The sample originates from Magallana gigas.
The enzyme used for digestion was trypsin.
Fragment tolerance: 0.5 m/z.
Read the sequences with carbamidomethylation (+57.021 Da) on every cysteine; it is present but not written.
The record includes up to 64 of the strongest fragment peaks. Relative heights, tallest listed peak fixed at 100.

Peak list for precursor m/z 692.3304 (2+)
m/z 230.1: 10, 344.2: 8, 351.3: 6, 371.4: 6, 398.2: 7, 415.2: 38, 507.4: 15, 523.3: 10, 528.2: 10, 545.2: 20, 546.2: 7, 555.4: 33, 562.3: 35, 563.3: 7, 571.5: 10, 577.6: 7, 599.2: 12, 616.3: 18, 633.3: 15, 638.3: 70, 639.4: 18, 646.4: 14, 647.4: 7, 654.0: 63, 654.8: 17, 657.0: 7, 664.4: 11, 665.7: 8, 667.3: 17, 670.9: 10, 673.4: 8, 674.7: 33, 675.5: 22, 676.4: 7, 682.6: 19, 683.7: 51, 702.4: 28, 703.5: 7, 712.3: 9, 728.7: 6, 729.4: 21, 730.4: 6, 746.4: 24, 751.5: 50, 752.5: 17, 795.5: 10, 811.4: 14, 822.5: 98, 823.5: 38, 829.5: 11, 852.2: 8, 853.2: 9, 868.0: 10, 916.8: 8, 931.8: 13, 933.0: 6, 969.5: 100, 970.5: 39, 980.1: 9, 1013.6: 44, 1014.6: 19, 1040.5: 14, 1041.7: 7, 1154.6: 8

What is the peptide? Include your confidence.
DNNAFAIDTAGFK
Certainty: confident
Competing matches: none

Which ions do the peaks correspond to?
b2	230.1
b3	344.2
y3	351.3
b4-NH3	398.2
b4	415.2
y5	523.3
b5-NH3	545.2
b5-NH3 iso1	546.2
b5	562.3
b5 iso1	563.3
b6-NH3	616.3
b6	633.3
y6	638.3
y6 iso1	639.4
p-H2O++	683.7
b7-NH3	729.4
b7-NH3 iso1	730.4
b7	746.4
y7	751.5
y7 iso1	752.5
y8	822.5
y8 iso1	823.5
y9	969.5
y9 iso1	970.5
y10	1040.5
y10 iso1	1041.7
y11	1154.6

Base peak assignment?
m/z 969.5 is labelled y9, which refers to the last 9 residues (FAIDTAGFK), charge 1+.